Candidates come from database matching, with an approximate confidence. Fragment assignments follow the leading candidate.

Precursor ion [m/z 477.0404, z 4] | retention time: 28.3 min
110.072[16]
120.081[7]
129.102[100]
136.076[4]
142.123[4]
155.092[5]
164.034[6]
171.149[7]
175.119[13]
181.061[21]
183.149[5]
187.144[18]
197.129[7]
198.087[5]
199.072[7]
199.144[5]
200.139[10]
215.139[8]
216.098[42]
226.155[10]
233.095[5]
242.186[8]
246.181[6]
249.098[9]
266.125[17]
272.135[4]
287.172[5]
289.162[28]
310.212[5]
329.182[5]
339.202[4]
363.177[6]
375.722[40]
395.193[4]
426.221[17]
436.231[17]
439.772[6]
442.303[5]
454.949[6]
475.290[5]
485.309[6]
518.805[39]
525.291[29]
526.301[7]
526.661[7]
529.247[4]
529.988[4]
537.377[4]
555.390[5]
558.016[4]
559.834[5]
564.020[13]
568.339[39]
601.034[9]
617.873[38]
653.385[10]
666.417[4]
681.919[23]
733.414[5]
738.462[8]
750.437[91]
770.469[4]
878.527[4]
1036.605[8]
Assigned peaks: 175.119 -> y1 +R | 289.162 -> y2 +N | 426.221 -> y3 +H | 525.291 -> y4 +V | 653.385 -> y5 +K | 750.437 -> y6 +P | 375.722 -> y6++ | 878.527 -> y7 +K | 439.772 -> y7++ | 475.290 -> y8++ +A | 1036.605 -> y9 +S | 518.805 -> y9++ | 568.339 -> y10++ +V | 617.873 -> y11++ +V | 681.919 -> y12++ +K | 454.949 -> y12+++ | 738.462 -> y13++ +L | 564.020 -> y15+++ +LT | 216.098 -> b2 +SQ | 329.182 -> b3 +L | 272.135 -> y2-NH3 | 733.414 -> y6-NH3 | 198.087 -> b2-H2O | 199.072 -> b2-NH3 | 171.149 -> int(VV-CO) | 187.144 -> int(LT-CO) | 197.129 -> int(LT-H2O) | 199.144 -> int(VV) | 200.139 -> int(AK) | 215.139 -> int(LT) | 226.155 -> int(KP) | 242.186 -> int(LK) | 287.172 -> int(SAK) | 442.303 -> int(TLKV) | 110.072 -> imm. H
Best match: SQLTLKVVSAKPKVHNR
Assignment confidence: 99%
Could also be: none
Modifications: none
Elemental formula: C84H149N27O23
Mass error: +0.3 ppm
Protein match: NEDD4-like E3 ubiquitin-protein ligase WWP2 (WWP2, O00308)
Location: 18-34
Taxon: Homo sapiens
Measured neutral mass: 1904.132 Da

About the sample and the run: The sample is from Homo sapiens. Peptides were produced with trypsin as the protease. Fragmentation was carried out by HCD.